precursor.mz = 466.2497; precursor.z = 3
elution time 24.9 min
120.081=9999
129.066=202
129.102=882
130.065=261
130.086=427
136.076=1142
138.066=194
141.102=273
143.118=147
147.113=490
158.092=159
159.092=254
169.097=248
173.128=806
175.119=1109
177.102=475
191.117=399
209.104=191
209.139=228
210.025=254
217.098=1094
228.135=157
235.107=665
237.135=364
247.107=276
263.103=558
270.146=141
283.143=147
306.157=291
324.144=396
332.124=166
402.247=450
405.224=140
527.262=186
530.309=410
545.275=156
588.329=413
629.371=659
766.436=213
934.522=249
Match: FDSLPAHVQGAVR (99%)
Elemental formula: C62H97N19O18
Precursor error: +1.0 ppm
Bonds covered: 7 of 12
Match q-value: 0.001
Precursor neutral mass: 1395.727 Da
Order taken from the database: F1-D2, S3-L4, P5-A6, G10-V12
Peak assignments: y1 175.119, y4 402.247, y5 530.309, y6 629.371, y7 766.436, y9 934.522, b2 263.103, y1-NH3 158.092, b3-H2O 332.124, a2 235.107, int(GA) 129.066, int(PA-CO) 141.102, int(PA) 169.097, int(AH) 209.104, int(HV-CO) 209.139, int(VQ) 228.135, int(HV) 237.135, int(PAH) 306.157, int(PAHV) 405.224, immonium F 120.081

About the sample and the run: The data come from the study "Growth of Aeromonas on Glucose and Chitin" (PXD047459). The study's record names Aeromonas bestiarum and Aeromonas rivuli. Conditions of this sample: strain: DSM 13956; material: culture supernatant (secretome); medium: M9 minimal medium with amorphous chitin 0.5 g/L. Digestion of the proteins employed trypsin. The instrument in this experiment was Q Exactive HF; ions were fragmented by HCD.